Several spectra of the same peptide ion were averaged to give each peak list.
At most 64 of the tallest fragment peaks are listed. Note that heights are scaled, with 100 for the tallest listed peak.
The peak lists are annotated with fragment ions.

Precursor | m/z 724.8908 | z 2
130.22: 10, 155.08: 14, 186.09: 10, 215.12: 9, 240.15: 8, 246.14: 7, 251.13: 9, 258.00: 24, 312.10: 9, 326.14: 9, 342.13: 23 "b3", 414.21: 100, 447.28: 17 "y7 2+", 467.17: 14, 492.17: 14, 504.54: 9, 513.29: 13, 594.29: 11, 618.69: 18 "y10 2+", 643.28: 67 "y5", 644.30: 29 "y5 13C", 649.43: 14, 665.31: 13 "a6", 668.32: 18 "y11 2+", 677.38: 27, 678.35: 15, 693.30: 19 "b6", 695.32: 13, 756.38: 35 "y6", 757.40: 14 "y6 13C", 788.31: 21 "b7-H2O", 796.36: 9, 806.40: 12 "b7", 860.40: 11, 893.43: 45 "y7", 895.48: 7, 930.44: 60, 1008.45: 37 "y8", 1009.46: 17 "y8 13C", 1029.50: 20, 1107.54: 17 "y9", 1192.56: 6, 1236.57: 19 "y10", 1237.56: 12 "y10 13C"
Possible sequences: {"LVEVDHLPLEER": "very high, 99%"}
Modifications: none; Explained intensity: 49%; Cleavages seen: 7 of 11

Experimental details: The biological material was derived from Zea mays. Fragmentation used: HCD. Fragment m/z values are accurate only to about 0.5.